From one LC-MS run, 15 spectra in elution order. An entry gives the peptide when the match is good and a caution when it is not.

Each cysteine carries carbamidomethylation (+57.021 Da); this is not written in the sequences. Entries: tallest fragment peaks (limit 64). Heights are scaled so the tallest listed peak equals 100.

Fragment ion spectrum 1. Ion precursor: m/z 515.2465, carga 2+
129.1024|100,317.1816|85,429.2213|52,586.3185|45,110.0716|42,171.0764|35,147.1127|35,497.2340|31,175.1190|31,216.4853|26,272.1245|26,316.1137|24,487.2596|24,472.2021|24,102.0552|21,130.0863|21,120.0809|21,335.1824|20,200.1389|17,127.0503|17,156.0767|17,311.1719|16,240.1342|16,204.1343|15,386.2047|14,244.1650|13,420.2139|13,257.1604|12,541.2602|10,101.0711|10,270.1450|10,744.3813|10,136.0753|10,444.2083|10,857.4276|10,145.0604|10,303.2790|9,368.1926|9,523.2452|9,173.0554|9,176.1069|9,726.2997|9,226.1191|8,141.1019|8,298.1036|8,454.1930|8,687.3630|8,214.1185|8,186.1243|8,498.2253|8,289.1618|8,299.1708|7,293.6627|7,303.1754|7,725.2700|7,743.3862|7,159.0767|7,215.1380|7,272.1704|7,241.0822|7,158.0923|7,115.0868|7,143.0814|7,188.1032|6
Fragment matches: no ion series assigned
Hits: unknown

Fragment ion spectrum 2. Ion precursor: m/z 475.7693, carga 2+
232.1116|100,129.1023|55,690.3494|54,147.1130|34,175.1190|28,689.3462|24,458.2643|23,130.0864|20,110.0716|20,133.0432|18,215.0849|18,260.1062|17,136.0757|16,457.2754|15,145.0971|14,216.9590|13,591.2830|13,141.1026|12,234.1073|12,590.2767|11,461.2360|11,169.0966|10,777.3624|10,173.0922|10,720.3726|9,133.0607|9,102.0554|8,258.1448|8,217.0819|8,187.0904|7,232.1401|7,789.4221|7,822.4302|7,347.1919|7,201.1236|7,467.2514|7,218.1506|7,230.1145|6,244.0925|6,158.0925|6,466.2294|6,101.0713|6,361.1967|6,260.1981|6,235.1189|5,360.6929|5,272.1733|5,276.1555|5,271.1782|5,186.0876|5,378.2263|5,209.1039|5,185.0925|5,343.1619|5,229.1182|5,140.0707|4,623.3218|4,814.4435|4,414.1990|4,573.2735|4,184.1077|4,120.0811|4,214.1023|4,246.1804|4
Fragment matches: no ion series assigned
Hits: no peptide assigned

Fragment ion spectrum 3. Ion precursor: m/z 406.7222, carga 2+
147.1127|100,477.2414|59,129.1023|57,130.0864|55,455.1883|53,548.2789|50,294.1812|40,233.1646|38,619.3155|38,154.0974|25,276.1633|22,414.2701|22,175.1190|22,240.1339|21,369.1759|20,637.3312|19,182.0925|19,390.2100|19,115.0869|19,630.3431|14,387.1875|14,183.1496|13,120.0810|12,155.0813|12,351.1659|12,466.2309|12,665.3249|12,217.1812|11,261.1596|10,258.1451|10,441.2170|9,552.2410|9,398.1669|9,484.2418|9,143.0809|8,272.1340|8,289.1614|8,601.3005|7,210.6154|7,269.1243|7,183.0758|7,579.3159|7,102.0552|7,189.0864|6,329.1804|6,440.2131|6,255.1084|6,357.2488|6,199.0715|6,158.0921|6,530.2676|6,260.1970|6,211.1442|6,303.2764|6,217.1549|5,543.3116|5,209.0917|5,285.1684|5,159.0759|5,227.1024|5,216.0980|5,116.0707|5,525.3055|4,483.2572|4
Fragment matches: no ion series assigned
Hits: unidentified

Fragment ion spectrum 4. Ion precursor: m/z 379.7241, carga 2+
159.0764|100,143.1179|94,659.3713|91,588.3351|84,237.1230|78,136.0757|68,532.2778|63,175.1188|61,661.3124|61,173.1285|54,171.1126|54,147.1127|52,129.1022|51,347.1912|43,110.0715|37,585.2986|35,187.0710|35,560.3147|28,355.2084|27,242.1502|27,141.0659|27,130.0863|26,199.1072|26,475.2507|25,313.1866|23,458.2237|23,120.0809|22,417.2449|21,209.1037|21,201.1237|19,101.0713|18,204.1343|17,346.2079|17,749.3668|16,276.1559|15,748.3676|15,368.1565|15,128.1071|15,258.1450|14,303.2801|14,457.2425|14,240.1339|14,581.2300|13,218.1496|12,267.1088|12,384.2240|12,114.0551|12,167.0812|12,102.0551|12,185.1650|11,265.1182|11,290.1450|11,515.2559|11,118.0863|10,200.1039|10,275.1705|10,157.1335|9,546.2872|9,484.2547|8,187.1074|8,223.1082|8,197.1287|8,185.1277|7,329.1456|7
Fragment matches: no ion series assigned
Hits: unidentified

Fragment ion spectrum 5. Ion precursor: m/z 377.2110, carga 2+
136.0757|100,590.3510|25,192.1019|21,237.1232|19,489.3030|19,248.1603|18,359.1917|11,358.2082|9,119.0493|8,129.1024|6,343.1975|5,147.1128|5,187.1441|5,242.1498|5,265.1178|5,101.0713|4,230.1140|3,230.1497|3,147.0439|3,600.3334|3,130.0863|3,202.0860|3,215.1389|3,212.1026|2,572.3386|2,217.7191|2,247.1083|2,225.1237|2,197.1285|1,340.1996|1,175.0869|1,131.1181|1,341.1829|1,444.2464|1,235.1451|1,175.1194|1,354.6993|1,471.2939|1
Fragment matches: no ion series assigned
Hits: unknown

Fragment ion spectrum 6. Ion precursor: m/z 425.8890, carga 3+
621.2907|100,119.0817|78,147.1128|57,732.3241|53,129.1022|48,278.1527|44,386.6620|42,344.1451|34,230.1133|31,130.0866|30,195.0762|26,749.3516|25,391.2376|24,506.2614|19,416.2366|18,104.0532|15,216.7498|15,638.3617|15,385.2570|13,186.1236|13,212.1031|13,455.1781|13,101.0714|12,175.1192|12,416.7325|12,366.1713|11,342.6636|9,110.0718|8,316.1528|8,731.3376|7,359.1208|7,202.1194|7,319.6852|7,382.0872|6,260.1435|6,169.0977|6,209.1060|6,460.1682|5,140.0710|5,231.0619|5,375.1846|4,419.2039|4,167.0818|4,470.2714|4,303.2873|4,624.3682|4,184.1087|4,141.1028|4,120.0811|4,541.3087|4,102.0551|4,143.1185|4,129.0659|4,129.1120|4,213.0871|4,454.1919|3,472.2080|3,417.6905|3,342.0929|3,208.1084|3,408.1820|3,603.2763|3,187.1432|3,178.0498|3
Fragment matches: no ion series assigned
Hits: no reliable match
Seems to contain ions of: TQDDLMK, 2+, precursor 425.70. Ions: y1 147.1128, b2 230.1133, y2 278.1527, y3 391.2376, b4 460.1682, y4 506.2614, y5 621.2907, y6 749.3516

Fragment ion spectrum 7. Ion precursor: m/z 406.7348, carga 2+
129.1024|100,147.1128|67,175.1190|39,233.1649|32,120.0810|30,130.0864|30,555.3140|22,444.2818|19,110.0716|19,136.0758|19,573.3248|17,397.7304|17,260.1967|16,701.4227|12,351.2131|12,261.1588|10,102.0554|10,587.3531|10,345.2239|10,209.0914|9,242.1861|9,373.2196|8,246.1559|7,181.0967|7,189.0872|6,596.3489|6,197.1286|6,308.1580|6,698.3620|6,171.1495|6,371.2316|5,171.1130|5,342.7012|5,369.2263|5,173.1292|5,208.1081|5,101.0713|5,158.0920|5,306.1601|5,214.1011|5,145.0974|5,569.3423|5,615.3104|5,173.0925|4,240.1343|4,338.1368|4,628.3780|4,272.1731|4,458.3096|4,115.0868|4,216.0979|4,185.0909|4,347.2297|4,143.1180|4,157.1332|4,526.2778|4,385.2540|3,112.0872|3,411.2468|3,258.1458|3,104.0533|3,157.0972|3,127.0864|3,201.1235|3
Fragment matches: no ion series assigned
Hits: no reliable match

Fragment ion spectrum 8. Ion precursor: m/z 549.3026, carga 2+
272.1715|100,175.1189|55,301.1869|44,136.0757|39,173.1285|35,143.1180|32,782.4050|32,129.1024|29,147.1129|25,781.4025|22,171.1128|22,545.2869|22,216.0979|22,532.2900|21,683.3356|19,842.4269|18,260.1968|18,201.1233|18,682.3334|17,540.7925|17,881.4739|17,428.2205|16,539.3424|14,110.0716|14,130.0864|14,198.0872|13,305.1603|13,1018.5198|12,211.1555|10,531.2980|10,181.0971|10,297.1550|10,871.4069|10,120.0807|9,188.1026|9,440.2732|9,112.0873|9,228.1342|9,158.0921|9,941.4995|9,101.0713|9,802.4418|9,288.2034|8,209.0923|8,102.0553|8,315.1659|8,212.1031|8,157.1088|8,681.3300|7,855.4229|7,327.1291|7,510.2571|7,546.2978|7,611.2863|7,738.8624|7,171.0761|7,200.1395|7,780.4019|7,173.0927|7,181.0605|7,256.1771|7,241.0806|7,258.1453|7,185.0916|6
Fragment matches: [(101.0713, "imm. Q"), (112.0873, "imm. R-NH3"), (157.1088, "y1-H2O"), (158.0921, "y1-NH3"), (175.1189, "y1"), (256.1771, "b2"), (540.7925, "precursor-NH3++"), (842.4269, "y7"), (941.4995, "y8")]
Hits:
#1 RVPAWNAQR 50%

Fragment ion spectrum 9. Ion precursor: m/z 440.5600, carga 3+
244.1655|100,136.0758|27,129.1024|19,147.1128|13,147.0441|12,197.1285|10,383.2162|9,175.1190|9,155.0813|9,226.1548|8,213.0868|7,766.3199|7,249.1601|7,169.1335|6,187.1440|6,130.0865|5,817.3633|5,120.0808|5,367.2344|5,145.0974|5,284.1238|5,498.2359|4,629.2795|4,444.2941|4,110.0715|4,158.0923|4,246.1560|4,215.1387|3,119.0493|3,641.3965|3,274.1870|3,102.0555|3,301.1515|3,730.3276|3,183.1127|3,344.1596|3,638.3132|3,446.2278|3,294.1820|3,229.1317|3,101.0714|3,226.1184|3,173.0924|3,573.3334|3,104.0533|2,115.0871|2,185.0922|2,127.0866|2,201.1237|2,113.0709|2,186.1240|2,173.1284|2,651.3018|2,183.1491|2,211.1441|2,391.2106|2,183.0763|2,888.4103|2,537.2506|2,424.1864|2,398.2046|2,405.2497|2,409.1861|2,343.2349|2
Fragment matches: no ion series assigned
Hits: none found

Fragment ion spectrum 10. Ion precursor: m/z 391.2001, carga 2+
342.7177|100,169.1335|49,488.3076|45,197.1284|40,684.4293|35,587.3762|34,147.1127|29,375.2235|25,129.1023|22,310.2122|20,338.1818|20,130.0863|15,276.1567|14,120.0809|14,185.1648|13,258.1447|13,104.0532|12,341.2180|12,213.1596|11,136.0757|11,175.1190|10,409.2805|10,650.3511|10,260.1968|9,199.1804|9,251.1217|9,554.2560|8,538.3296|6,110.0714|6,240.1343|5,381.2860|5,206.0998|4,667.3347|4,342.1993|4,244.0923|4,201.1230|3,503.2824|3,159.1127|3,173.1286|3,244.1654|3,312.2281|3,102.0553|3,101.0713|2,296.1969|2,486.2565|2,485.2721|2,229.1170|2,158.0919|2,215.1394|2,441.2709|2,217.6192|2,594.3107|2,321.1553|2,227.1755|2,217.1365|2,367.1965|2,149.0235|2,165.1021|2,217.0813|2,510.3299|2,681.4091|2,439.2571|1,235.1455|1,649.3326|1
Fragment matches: [(104.0532, "imm. M"), (120.0809, "imm. F"), (129.1023, "y1-H2O"), (130.0863, "y1-NH3"), (147.1127, "y1"), (201.1230, "y2-NH3"), (251.1217, "a2"), (485.2721, "y5-H2O"), (486.2565, "y5-NH3"), (503.2824, "y5"), (650.3511, "y6")]
Hits:
#1 MFAVDAK 65%

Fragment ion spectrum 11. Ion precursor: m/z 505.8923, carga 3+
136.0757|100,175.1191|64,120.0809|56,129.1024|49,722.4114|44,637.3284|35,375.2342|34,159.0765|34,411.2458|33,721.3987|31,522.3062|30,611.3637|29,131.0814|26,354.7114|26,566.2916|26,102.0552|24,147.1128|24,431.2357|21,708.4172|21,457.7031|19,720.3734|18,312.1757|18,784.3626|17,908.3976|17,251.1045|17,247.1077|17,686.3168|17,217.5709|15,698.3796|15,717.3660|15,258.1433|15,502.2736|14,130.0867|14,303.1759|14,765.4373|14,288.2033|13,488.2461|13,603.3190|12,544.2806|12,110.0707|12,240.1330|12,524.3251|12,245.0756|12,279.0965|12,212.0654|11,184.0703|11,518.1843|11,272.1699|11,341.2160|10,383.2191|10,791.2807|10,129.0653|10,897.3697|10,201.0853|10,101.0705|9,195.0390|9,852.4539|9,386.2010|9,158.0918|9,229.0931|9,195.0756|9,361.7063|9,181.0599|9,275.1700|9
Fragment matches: no ion series assigned
Hits: unassigned
Seems to contain ions of: KEPMEALNTAQGAR, 3+, precursor 505.93. Ions: y1 175.1191, b2 258.1433, y3 303.1759, y4 431.2357, y5 502.2736, y6 603.3190, b6 686.3168, y7 717.3660

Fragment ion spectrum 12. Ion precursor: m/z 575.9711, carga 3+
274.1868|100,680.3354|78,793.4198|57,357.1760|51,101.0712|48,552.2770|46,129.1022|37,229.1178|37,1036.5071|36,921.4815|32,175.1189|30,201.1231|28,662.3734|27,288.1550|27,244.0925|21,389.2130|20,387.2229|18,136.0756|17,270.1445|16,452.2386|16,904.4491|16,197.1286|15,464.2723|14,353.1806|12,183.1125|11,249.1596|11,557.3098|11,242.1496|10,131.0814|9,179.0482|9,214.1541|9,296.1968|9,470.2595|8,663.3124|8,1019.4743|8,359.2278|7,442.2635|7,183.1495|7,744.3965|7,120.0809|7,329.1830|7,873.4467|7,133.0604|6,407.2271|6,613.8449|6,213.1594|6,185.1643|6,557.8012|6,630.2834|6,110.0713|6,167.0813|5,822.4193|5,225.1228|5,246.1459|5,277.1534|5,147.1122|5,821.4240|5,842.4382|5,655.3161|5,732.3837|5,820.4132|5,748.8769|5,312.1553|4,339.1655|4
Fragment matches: no ion series assigned
Hits: unassigned

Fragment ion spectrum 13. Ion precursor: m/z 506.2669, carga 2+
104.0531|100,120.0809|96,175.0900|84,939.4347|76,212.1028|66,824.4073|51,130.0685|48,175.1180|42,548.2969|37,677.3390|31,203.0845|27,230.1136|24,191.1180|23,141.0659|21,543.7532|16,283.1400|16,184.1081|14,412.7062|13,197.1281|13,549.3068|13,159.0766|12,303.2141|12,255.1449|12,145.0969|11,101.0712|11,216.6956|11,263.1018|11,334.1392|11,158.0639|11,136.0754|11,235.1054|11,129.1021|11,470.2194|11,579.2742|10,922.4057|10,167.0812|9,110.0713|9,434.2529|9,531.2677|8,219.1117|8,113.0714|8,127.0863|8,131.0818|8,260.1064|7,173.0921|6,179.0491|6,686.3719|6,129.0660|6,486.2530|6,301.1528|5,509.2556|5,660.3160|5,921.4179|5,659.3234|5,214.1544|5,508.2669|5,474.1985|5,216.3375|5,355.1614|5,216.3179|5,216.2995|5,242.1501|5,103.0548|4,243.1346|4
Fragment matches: no ion series assigned
Hits: unassigned
Seems to contain ions of: MAGTAFDFENMKR, 3+, precursor 506.57. Ions: y1 175.1180, b2 203.0845, b3 260.1064, y2 303.2141, y3 434.2529, y4 548.2969, y5 677.3390, y6 824.4073, y7 939.4347

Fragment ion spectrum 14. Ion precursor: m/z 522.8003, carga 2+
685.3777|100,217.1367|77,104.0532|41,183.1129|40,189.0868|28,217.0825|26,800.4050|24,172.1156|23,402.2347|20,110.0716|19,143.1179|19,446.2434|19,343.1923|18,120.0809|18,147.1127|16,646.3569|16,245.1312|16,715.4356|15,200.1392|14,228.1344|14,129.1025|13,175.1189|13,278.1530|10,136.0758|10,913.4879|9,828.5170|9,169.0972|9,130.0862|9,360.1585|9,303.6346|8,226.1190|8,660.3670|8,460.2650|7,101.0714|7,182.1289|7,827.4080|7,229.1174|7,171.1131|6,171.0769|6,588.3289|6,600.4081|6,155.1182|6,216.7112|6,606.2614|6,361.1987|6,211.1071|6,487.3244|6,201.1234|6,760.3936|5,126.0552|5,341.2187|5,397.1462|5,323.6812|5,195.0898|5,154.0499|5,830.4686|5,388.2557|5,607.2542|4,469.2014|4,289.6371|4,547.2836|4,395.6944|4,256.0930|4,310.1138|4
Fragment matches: [(101.0714, "imm. Q"), (129.1025, "y1-H2O"), (130.0862, "y1-NH3"), (147.1127, "y1"), (189.0868, "a2"), (217.0825, "b2"), (388.2557, "y3"), (487.3244, "y4"), (600.4081, "y5"), (715.4356, "y6"), (828.5170, "y7")]
Hits:
#1 SEIDLVQIK 90%
Chemical formula: C46H81N11O16
Precursor mass error: -0.2 ppm
Share of listed intensity explained: 16%
Backbone bonds with an ion: 6 of 8
Protein: Annexin A7 (ANXA7, P20073)
Species: Homo sapiens
Likely co-fragmented peptide: MLDPQVWR, 2+, precursor 522.77. Ions: y1 175.1189, b2 245.1312, b3 360.1585, y2 361.1987, y3 460.2650, y4 588.3289, y5 685.3777, y6 800.4050, y7 913.4879

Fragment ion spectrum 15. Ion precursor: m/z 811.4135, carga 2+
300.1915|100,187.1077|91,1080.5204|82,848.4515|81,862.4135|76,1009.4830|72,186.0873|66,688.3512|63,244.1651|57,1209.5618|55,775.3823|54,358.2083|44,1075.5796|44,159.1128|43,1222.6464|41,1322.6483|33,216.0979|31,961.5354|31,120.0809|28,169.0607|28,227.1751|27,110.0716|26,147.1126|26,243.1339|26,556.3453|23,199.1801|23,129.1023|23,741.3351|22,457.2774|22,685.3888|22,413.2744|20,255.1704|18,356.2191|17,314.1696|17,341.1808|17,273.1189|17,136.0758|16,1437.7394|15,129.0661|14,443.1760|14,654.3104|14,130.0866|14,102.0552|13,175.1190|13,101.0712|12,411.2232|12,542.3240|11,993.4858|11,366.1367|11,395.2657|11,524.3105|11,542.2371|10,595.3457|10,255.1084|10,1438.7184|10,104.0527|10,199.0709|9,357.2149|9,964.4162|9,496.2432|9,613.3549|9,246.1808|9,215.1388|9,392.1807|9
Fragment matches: no ion series assigned
Hits: no confident match

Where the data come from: Origin (species): Homo sapiens. The sample: material: brain tissue; clinical group: idiopathic Parkinson's disease. Enzymatic digestion was performed using trypsin. These are HCD spectra acquired on Q Exactive HF.